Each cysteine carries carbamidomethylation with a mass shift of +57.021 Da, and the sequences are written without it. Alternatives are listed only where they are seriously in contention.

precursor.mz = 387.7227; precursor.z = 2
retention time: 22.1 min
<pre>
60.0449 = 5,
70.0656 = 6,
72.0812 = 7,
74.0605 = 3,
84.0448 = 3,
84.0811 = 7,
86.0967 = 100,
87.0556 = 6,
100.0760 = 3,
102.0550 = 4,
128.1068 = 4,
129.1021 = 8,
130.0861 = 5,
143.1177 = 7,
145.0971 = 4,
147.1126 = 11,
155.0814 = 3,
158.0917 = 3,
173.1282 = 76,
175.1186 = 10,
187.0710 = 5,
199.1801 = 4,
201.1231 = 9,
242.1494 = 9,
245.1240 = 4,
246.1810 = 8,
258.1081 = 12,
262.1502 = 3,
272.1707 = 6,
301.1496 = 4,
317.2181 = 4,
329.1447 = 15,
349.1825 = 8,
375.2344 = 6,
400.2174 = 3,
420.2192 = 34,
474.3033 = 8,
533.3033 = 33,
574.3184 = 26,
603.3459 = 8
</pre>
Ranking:
- AGIIASSR	probable, 90%
Modifications: none | Chemical formula: C32H59N11O11 | Bond coverage: 5 of 7 | From protein: EEF2 (MEDL_37156, A0A8S3SSX2)
Assigned peaks: 60.04 is S immonium, 86.10 is L/I immonium, 158.09 is y1-NH3, 175.12 is y1, 242.15 is b3, 245.12 is y2-NH3, 262.15 is y2, 349.18 is y3, 420.22 is y4, 533.30 is y5

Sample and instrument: organism=Mytilus edulis. Experimental condition: material: digestive gland mitochondria; extract: phosphoprotein enrichment; treatment: normoxic control. The peptides result from digestion with trypsin. Instrument | Q Exactive.